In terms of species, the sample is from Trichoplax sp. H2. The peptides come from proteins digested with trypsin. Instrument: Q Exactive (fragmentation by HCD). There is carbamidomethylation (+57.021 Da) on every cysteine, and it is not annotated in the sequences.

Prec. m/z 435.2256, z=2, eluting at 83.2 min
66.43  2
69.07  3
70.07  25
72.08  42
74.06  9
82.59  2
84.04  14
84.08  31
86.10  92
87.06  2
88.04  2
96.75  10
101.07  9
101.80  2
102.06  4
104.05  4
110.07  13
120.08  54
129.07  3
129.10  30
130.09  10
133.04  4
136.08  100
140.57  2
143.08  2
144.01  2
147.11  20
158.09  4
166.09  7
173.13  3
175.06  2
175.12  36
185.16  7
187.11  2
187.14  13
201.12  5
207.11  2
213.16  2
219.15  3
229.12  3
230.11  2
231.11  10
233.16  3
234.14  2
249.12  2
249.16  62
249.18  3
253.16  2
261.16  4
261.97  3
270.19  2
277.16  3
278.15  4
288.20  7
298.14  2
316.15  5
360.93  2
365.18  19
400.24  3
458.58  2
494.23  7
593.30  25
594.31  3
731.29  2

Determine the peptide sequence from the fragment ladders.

Precursor record: m/z 435.2256 | charge 2+ | neutral mass 868.437 Da.

y ladder, starting at 19.018 for water plus a proton, read from the C-terminus:
y1 147.11: +128.09 = K
y2 278.15: +131.04 = M
y3 365.18: +87.03 = S
y4 494.23: +129.05 = E
y5 593.30: +99.07 = V
Step from the final y ion to the whole peptide (MH+): 276.14 = a gap that could be L/I + Y

Putting the steps together: [276.14]VESMK. This is not a full sequence.

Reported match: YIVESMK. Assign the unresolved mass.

The gap of 276.14 is YI, calculated 276.147.
Calculated mass 868.436 Da; observed 868.437 Da.

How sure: fairly high
Assignments:
| m/z | ion |
|---|---|
| 72.08 | Imm-V |
| 84.04 | Imm-E-H2O |
| 84.08 | Imm-K-NH3 |
| 86.10 | Imm-L/I |
| 102.06 | Imm-E |
| 104.05 | Imm-M |
| 129.10 | y1-H2O |
| 130.09 | y1-NH3 |
| 136.08 | Imm-Y |
| 147.11 | y1 |
| 185.16 | int. IV-CO |
| 201.12 | int. VE-CO |
| 213.16 | int. IV |
| 229.12 | int. VE |
| 249.16 | a2 |
| 277.16 | b2 |
| 278.15 | y2 |
| 298.14 | int. VES-H2O |
| 316.15 | int. VES |
| 365.18 | y3 |
| 494.23 | y4 |
| 593.30 | y5 |